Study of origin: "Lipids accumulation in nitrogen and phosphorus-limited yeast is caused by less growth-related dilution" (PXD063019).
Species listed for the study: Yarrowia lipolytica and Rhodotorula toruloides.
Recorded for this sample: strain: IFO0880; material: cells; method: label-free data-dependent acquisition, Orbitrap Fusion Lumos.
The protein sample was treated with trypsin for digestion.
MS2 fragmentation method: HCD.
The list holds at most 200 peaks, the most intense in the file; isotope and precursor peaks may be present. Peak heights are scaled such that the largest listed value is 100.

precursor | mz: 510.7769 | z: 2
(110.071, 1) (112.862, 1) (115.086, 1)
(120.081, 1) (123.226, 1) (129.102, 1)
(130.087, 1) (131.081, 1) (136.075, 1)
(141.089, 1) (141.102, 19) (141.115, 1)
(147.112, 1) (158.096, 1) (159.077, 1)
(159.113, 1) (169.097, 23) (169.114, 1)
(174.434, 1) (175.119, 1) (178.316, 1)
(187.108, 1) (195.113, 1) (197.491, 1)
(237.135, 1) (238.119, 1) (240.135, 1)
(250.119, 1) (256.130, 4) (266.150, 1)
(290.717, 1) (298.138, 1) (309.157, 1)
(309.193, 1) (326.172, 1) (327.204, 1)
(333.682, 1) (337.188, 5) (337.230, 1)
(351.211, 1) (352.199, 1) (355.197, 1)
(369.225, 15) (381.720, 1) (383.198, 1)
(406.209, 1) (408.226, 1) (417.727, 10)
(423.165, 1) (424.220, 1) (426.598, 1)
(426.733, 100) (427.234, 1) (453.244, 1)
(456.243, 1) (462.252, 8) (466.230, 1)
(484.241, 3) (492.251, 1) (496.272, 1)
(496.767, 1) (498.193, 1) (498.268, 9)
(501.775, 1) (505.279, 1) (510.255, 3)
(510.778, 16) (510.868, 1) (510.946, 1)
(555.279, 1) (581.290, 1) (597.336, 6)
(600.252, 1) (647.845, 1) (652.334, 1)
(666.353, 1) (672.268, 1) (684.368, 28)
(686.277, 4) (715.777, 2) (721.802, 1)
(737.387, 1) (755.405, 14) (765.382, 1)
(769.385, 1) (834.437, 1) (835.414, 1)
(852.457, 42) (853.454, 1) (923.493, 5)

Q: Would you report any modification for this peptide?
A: No, there is none to report.

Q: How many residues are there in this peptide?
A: 10 residues in total.

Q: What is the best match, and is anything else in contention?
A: PAPASVEPPR
Certainty: 99%

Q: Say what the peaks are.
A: {"175.119": "y1+", "369.225": "y3+", "498.268": "y4+", "597.336": "y5+", "684.368": "y6+", "755.405": "y7+", "852.457": "y8+", "426.733": "y8++", "923.493": "y9+", "462.252": "y9++", "169.097": "b2+", "266.150": "b3+", "337.188": "b4+", "424.220": "b5+", "652.334": "b7+", "351.211": "y3-H2O+", "352.199": "y3-NH3+", "666.353": "y6-H2O+", "333.682": "y6-H2O++", "417.727": "y8-H2O++", "453.244": "y9-H2O++", "406.209": "b5-H2O+", "505.279": "b6-H2O+", "141.102": "a2+", "309.193": "a4+", "501.775": "p-H2O++", "510.778": "p++", "131.081": "internal AS-CO", "159.077": "internal AS", "159.113": "internal SV-CO", "187.108": "internal SV", "195.113": "internal PP", "238.119": "internal PAS-H2O", "240.135": "internal APA", "256.130": "internal PAS", "326.172": "internal VEP", "355.197": "internal PASV", "484.241": "internal PASVE", "581.290": "internal PASVEP", "427.234": "y8++ isotope", "853.454": "y8+ isotope"}

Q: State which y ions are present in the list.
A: y1, y3, y4, y5, y6, y7, y8 and y9.

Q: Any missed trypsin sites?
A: There are none.